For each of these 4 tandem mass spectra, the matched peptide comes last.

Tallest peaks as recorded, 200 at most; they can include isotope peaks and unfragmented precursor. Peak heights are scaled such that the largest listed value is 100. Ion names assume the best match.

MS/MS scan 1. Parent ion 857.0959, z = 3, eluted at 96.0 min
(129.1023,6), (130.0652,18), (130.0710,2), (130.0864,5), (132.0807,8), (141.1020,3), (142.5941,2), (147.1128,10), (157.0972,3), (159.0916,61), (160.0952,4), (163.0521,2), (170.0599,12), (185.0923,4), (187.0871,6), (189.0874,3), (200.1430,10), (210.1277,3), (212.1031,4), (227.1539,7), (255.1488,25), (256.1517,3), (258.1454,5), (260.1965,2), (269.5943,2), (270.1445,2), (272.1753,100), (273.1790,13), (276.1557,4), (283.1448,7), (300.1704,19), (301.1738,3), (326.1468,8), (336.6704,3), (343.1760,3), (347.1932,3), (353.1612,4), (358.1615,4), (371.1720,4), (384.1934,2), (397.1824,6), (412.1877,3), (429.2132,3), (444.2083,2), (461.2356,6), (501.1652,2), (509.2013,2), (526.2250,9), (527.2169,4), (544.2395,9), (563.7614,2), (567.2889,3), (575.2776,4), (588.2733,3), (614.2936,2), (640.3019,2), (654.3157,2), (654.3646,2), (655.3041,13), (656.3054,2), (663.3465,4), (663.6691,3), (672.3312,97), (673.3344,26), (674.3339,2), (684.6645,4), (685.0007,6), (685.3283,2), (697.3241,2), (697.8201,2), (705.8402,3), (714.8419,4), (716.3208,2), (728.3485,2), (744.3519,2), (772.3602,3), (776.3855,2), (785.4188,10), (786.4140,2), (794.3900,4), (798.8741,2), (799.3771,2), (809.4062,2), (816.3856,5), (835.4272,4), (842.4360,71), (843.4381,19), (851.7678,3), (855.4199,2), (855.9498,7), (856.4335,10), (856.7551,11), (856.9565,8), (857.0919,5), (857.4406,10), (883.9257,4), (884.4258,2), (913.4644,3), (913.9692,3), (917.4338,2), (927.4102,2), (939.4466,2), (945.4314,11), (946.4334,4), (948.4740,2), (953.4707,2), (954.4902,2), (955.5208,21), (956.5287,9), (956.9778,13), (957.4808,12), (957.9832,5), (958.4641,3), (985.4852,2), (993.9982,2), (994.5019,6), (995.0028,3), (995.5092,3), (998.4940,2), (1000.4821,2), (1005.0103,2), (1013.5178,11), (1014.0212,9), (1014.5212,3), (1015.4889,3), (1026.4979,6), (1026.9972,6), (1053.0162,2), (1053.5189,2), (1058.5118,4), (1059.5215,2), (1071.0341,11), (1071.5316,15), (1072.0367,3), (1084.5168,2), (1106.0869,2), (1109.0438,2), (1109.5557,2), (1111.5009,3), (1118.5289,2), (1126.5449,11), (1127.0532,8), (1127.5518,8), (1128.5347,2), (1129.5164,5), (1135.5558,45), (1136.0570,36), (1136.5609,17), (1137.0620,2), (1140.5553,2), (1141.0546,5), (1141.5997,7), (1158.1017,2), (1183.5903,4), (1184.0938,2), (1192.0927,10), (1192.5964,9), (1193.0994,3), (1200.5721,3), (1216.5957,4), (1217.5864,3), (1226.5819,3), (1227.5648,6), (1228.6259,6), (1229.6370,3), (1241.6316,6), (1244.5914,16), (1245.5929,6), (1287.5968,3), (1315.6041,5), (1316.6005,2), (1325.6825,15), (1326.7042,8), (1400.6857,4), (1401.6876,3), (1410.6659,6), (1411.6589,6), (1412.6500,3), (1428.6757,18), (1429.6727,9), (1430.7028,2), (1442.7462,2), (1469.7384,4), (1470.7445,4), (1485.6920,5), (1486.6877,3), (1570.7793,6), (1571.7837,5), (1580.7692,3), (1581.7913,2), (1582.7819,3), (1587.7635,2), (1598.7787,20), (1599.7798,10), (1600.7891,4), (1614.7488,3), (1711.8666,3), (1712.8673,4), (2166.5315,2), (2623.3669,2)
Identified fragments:
ion	m/z
y1 +K	147.1128
y2 +E	276.1557
y3 +A	347.1932
y4 +N	461.2356
y5 +N	575.2776
y6 +P	672.3312
y6++	336.6704
y7 +L	785.4188
y8 +G	842.4360
y9 +L	955.5208
y10 +W	1141.5997
y11 +S	1228.6259
y12 +P	1325.6825
y12++	663.3465
y16++	913.4644
y17++ +S	956.9778
y18++ +L	1013.5178
y19++ +D	1071.0341
y20++ +E	1135.5558
y21++ +I	1192.0927
b2 +WI	300.1704
b3 +E	429.2132
b4 +D	544.2395
b6 +LS	744.3519
b8 +DR	1015.4889
b10 +QT	1244.5914
b12 +PS	1428.6757
b12++	714.8419
b13 +W	1614.7488
y1-H2O	129.1023
y1-NH3	130.0864
y2-H2O	258.1454
y4-NH3	444.2083
y6-H2O	654.3157
y6-NH3	655.3041
y17-NH3++	948.4740
y18-NH3++	1005.0103
y20-H2O++	1126.5449
y21-NH3++	1183.5903
b4-H2O	526.2250
b9-NH3++	563.7614
b10-H2O	1226.5819
b10-NH3	1227.5648
b12-H2O	1410.6659
b12-NH3	1411.6589
b12-H2O++	705.8402
b13-H2O++	798.8741
b14-H2O++	855.4199
b15-H2O++	883.9257
a2	272.1753
a10	1216.5957
a12	1400.6857
parent+++	857.0919
int(PS-CO)	157.0972
int(PS)	185.0923
int(PN)	212.1031
int(PNN)	326.1468
int(PSW-H2O)	353.1612
int(IED)	358.1615
int(PSW)	371.1720
int(PNNA)	397.1824
int(PSWLGL)	654.3646
imm. W	159.0916
imm. W M+1	160.0952
a2 M+1	273.1790
b2 M+1	301.1738
y6-NH3 M+1	656.3054
y6 M+1	673.3344
y6 M+2	674.3339
b13-H2O++ M+1	799.3771
y8 M+1	843.4381
b15-H2O++ M+1	884.4258
y16++ M+1	913.9692
y9 M+1	956.5287
y17++ M+1	957.4808
y17++ M+2	957.9832
y18++ M+1	1014.0212
y18++ M+2	1014.5212
y19++ M+1	1071.5316
y19++ M+2	1072.0367
y20-H2O++ M+1	1127.0532
y20-H2O++ M+2	1127.5518
y20++ M+1	1136.0570
y20++ M+2	1136.5609
y20++ M+3	1137.0620
y21-NH3++ M+1	1184.0938
y21++ M+1	1192.5964
y21++ M+2	1193.0994
y11 M+1	1229.6370
b10 M+1	1245.5929
a12 M+1	1401.6876
b12-NH3 M+1	1412.6500
b12 M+1	1429.6727
Proposed sequence: WIEDLSDRQTPSWLGLPNNAEK
Posterior probability: 99%
Calculated mass: 2568.2609 Da; Precursor error: +1.9 ppm; Intensity explained: 69%; Bond coverage: 19 of 21; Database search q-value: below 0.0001; Protein: Dynein heavy chain, cytoplasmic (LOC113503403, A0A7E5WLB6); Precursor neutral mass: 2568.266 Da

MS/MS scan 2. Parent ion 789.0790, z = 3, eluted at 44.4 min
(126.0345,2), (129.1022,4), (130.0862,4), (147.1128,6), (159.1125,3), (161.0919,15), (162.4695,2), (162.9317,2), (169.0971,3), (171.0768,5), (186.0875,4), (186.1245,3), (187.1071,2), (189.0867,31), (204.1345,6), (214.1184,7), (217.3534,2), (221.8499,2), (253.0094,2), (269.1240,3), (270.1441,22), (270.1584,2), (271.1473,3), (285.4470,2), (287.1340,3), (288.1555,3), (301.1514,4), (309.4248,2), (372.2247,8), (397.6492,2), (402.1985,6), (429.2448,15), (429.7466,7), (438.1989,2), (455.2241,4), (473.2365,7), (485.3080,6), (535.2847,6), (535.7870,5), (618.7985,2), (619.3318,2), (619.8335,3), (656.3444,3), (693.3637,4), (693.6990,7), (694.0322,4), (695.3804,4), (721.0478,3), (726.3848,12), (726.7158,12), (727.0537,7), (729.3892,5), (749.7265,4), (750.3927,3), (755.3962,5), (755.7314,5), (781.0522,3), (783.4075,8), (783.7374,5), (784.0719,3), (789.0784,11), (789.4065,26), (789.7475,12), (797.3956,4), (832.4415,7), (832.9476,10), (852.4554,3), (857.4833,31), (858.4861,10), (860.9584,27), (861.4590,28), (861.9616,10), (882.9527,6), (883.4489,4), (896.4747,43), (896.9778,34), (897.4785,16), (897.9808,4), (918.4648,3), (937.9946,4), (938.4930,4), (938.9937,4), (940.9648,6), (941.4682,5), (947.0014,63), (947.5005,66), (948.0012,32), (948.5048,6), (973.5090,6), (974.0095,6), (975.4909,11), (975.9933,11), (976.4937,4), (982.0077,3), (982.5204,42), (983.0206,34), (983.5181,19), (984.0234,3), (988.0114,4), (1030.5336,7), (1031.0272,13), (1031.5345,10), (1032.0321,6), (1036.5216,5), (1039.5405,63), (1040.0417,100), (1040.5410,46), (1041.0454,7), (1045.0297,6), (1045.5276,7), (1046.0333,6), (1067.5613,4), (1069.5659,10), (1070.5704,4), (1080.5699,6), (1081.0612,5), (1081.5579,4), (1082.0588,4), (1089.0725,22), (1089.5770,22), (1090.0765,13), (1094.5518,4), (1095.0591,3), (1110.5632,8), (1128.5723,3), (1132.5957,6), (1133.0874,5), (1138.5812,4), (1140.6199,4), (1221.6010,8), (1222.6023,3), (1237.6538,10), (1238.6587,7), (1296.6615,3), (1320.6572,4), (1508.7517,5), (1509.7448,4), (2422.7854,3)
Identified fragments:
ion	m/z
y1 +K	147.1128
y2 +G	204.1345
y4 +PA	372.2247
y5 +L	485.3080
y8 +TRD	857.4833
y8++	429.2448
y10 +PD	1069.5659
y10++	535.2847
y12 +PA	1237.6538
y12++	619.3318
y17++	832.4415
y18++ +G	860.9584
y19++ +A	896.4747
y20++ +T	947.0014
y21++ +A	982.5204
y22++ +N	1039.5405
y22+++	693.3637
y23++ +V	1089.0725
y23+++	726.3848
y24++ +S	1132.5957
y24+++	755.3962
b2 +TS	189.0867
b3 +V	288.1555
b4 +N	402.1985
b5 +A	473.2365
b13	1128.5723
b15 +PA	1296.6615
b17 +PD	1508.7517
b20++ +TRD	940.9648
y1-H2O	129.1022
y1-NH3	130.0862
y2-H2O	186.1245
y2-NH3	187.1071
y20-H2O++	937.9946
y21-H2O++	973.5090
y22-H2O++	1030.5336
y22-NH3++	1031.0272
y23-NH3++	1080.5699
b2-H2O	171.0768
b3-H2O	270.1441
b5-H2O	455.2241
b13-H2O	1110.5632
a2	161.0919
parent-NH3+++	783.4075
parent+++	789.0784
int(AP)	169.0971
int(NA)	186.0875
int(VN)	214.1184
int(NAT-H2O)	269.1240
int(NAT)	287.1340
int(SVN)	301.1514
b3-H2O M+1	271.1473
y8++ M+1	429.7466
y10++ M+1	535.7870
y22+++ M+1	693.6990
y22+++ M+2	694.0322
y23+++ M+1	726.7158
y23+++ M+2	727.0537
y24+++ M+1	755.7314
parent-NH3+++ M+1	783.7374
parent-NH3+++ M+2	784.0719
parent+++ M+1	789.4065
parent+++ M+2	789.7475
y17++ M+1	832.9476
y8 M+1	858.4861
y18++ M+1	861.4590
y18++ M+2	861.9616
y19++ M+1	896.9778
y19++ M+2	897.4785
y19++ M+3	897.9808
y20-H2O++ M+1	938.4930
y20-H2O++ M+2	938.9937
b20++ M+1	941.4682
y20++ M+1	947.5005
y20++ M+2	948.0012
y20++ M+3	948.5048
y21-H2O++ M+1	974.0095
y21++ M+1	983.0206
y21++ M+2	983.5181
y21++ M+3	984.0234
y22-NH3++ M+1	1031.5345
y22-NH3++ M+2	1032.0321
y22++ M+1	1040.0417
y22++ M+2	1040.5410
y22++ M+3	1041.0454
y10 M+1	1070.5704
y23++ M+1	1089.5770
y23++ M+2	1090.0765
y24++ M+1	1133.0874
y12 M+1	1238.6587
b17 M+1	1509.7448
Proposed sequence: TSVNATAGGARAAPAPDTRDLPAGK
Posterior probability: 99%
Calculated mass: 2364.2146 Da; Precursor error: +0.2 ppm; Intensity explained: 87%; Bond coverage: 15 of 24; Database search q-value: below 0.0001; Protein: ubiquitinyl hydrolase 1 (LOC113501340, A0A7E5WC24); Precursor neutral mass: 2364.215 Da

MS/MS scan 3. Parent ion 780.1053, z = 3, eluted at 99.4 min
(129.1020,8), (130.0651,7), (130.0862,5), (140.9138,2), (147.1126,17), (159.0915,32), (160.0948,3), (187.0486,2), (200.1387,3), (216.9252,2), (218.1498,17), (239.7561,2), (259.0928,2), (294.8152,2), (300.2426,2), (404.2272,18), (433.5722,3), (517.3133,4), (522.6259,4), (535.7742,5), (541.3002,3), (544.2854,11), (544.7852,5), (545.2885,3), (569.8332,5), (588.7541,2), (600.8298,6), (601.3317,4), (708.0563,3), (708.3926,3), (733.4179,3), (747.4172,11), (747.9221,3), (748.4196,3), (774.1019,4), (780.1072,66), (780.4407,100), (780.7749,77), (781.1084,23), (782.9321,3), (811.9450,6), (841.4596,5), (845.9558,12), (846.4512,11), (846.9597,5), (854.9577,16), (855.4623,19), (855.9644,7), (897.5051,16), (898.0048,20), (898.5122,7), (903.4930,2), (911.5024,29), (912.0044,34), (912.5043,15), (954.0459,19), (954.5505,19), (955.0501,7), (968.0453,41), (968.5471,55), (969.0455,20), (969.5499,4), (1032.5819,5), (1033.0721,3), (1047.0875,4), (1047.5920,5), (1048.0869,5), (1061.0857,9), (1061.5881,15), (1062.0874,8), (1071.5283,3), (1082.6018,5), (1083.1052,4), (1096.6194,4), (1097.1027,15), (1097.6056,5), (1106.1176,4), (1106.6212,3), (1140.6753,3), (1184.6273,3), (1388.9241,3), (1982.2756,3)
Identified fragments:
ion	m/z
y1 +K	147.1126
y2 +A	218.1498
y3 +W	404.2272
y4 +I	517.3133
y11++	569.8332
b9++	544.2854
b10++ +L	600.8298
b13++ +PPV	747.4172
b14++ +A	782.9321
b16++ +GS	854.9577
b17++ +I	911.5024
b18++ +I	968.0453
b19++ +W	1061.0857
y1-H2O	129.1020
y1-NH3	130.0862
y2-H2O	200.1387
b9-NH3++	535.7742
b16-H2O++	845.9558
parent-H2O+++	774.1019
parent+++	780.1072
imm. W	159.0915
imm. W M+1	160.0948
b9++ M+1	544.7852
b9++ M+2	545.2885
b10++ M+1	601.3317
b13++ M+1	747.9221
b13++ M+2	748.4196
parent+++ M+1	780.4407
parent+++ M+2	780.7749
parent+++ M+3	781.1084
b16-H2O++ M+1	846.4512
b16-H2O++ M+2	846.9597
b16++ M+1	855.4623
b16++ M+2	855.9644
b17++ M+1	912.0044
b17++ M+2	912.5043
b18++ M+1	968.5471
b18++ M+2	969.0455
b18++ M+3	969.5499
b19++ M+1	1061.5881
b19++ M+2	1062.0874
Proposed sequence: C[Carbamidomethyl]SRLSLVRDLPPVAGSIIWAK
Posterior probability: 90%
Calculated mass: 2337.2991 Da; Precursor error: -2.2 ppm; Intensity explained: 77%; Bond coverage: 9 of 20; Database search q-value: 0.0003; Protein: Dynein heavy chain, cytoplasmic (LOC113503403, A0A7E5WLB6); Precursor neutral mass: 2337.294 Da

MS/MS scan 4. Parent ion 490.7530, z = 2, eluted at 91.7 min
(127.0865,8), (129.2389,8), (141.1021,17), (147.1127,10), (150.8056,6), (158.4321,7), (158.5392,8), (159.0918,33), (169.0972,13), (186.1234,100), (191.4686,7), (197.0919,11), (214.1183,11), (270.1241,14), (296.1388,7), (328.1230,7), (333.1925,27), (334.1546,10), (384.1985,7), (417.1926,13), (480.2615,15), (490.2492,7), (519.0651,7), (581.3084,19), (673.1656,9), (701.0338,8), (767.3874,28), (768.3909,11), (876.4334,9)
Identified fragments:
ion	m/z
y1 +K	147.1127
y2 +W	333.1925
y3 +F	480.2615
y4 +T	581.3084
y5 +W	767.3874
y5++	384.1985
b2 +NV	214.1183
b2-NH3	197.0919
a2	186.1234
int(FW)	334.1546
imm. W	159.0918
y5 M+1	768.3909
Proposed sequence: NVWTFWK
Posterior probability: 99%
Calculated mass: 979.4916 Da; Precursor error: -0.1 ppm; Intensity explained: 64%; Bond coverage: 5 of 6; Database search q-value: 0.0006; Protein: Lysosomal-trafficking regulator (LOC113497450, A0A7E5VWT8); Precursor neutral mass: 979.491 Da

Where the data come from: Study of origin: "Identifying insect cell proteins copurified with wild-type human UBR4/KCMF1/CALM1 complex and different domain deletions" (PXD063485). The sample derives from Trichoplusia ni. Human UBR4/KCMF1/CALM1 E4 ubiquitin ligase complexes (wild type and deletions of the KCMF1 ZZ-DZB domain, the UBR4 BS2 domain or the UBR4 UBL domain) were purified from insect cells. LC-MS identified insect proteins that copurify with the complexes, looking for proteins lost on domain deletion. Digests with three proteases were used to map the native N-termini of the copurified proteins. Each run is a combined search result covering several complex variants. Digestion: trypsin. Peptides were fragmented with HCD and the spectra were recorded on Orbitrap Exploris 480.